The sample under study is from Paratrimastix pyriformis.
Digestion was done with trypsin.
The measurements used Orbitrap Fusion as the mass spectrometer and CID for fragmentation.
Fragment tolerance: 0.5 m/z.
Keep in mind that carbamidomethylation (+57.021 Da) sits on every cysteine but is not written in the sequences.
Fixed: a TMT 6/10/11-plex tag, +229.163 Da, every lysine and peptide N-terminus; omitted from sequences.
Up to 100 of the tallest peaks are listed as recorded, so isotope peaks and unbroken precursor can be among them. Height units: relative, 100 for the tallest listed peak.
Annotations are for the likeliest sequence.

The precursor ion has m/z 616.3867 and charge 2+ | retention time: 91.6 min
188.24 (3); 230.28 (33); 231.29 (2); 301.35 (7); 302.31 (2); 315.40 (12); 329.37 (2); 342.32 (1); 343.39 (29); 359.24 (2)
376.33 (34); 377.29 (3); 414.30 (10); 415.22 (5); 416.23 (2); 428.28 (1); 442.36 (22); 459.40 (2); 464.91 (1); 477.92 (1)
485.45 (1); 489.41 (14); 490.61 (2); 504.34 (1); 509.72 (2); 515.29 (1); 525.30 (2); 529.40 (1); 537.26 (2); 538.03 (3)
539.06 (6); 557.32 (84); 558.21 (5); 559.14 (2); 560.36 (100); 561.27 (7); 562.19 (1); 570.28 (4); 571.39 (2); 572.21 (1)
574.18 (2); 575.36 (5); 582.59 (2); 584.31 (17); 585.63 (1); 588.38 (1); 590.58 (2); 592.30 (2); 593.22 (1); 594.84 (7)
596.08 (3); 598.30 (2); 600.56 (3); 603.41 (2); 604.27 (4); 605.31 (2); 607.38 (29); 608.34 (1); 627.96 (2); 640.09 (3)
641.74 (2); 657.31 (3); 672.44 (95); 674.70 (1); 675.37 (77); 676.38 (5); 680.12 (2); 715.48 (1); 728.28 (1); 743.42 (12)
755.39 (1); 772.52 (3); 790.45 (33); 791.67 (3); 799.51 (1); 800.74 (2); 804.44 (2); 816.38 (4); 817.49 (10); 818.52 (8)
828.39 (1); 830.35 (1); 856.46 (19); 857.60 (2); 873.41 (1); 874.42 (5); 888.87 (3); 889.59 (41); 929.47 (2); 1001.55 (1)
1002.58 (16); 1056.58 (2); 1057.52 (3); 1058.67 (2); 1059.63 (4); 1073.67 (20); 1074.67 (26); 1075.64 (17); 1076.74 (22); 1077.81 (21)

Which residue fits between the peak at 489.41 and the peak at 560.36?
Observed 70.95, residue mass 71.04, matched to alanine (A).

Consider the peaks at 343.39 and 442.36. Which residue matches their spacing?
Peak-to-peak difference 98.97; matches valine (V), residue mass 99.07.

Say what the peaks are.
560.36 y3
672.44 b4
557.32 b3
675.37 y4
889.59 y6
376.33 y1
790.45 y5
343.39 b1
607.38 precursor-H2O++
442.36 b2
856.46 b6
489.41 y2
315.40 a1
743.42 b5
414.30 a2
561.27 y3 iso1
558.21 b3 iso1
676.38 y4 iso1
377.29 y1 iso1
772.52 y5-H2O
857.60 b6 iso1

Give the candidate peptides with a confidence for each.
LVDDALK (99%)

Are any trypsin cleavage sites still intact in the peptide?
No.

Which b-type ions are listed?
b1, b2, b3, b4, b5 and b6.